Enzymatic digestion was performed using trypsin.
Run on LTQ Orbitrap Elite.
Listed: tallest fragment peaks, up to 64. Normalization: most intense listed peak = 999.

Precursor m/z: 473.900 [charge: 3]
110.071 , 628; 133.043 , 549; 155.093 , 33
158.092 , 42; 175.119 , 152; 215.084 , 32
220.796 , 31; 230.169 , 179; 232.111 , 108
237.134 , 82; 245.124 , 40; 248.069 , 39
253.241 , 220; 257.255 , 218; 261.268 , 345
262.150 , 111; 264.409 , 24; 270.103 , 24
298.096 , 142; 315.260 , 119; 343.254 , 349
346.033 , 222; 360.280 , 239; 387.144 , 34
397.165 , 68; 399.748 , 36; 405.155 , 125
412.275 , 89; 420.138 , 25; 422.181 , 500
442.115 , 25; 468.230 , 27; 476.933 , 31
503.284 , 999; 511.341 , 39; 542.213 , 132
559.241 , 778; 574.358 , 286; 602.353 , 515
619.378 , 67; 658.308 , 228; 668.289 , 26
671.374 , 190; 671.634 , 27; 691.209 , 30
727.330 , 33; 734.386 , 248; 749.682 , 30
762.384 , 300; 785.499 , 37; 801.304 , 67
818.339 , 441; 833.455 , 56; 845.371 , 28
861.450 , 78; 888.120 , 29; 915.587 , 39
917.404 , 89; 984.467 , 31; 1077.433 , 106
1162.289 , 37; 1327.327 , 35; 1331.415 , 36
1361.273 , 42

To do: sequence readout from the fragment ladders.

The neutral mass calculated from the precursor m/z 473.900 and charge 3+ is 1418.678 Da.

y ladder from the C-terminus, baseline water + proton = 19.018:
y1 175.119: +156.101 = R
y2 262.150: +87.031 = S
y3 422.181: +160.031 = C(+57.02)
y4 559.241: +137.060 = H
y5 658.308: +99.067 = V
y6 818.339: +160.031 = C(+57.02)
y7 917.404: +99.065 = V
y8 1077.433: +160.029 = C(+57.02)
From the final y ion to the full peptide (MH+): 342.25 = L/I with the terminal +229.16

b series, N-terminal residue first, counted from a proton (1.007):
b1 343.254: +342.247 = L/I with the terminal +229.16
b2 503.284: +160.030 = C(+57.02)
b3 602.353: +99.069 = V
b4 762.384: +160.031 = C(+57.02)
b5 861.450: +99.066 = V

The peptide (+229.16)-LC(+57.02)VC(+57.02)VHC(+57.02)SR is the match, with a theoretical mass of 1418.678 Da. Caveat: nothing in these steps tells L from I.

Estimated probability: 99%
Annotation:
b2	503.28
y4	559.24
imm. H	110.07
imm. C(cam)	133.04
b3	602.35
y3	422.18
y6	818.34
b1	343.25
b4	762.38
a3	574.36
a4	734.39
y5	658.31
whole tag	230.17
y1	175.12
internal-HC(+57.02)	298.10
y4-NH3	542.21
y3-NH3	405.16
a1	315.26
y2	262.15
y8	1077.43
y7	917.40
internal-VH	237.13
b5	861.45
internal-C(+57.02)VH	397.17
a5	833.46
y1-NH3	158.09
y2-NH3	245.12
internal-C(+57.02)S	248.07
internal-C(+57.02)VC(+57.02)	420.14
internal-HC(+57.02)-CO	270.10